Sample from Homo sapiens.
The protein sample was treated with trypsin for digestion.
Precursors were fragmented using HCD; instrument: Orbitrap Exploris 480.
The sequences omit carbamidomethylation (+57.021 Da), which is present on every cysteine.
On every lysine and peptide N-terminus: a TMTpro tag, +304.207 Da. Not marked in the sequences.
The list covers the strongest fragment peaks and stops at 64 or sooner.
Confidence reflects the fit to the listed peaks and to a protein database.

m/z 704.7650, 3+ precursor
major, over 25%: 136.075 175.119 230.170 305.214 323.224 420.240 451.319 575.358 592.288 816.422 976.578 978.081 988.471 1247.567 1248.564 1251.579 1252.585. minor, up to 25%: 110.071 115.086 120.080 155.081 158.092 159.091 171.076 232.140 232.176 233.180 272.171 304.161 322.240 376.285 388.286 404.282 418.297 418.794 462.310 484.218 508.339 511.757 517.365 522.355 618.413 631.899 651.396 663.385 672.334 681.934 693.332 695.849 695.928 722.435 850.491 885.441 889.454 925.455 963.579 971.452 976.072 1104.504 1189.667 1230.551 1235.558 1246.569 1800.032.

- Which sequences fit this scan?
  1. VKSPELQAEAK [0.99]

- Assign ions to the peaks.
  tag ion at 305.214; a1 at 376.285; b1 at 404.282; b2^2+ at 418.794; y1 at 451.319; b3^2+ at 462.310; y2 at 522.355; b5^2+ at 575.358; b6^2+ at 631.899; y3 at 651.396; b7^2+ at 695.928; y4 at 722.435; y5 at 850.491; y6 at 963.579; y8 at 1189.667

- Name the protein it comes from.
  Apolipoprotein A-II (APOA2, P02652), residues 52 to 62.

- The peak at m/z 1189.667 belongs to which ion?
  The signal at m/z 1189.667 corresponds to y8, namely the last 8 residues (PELQAEAK), charge 1+.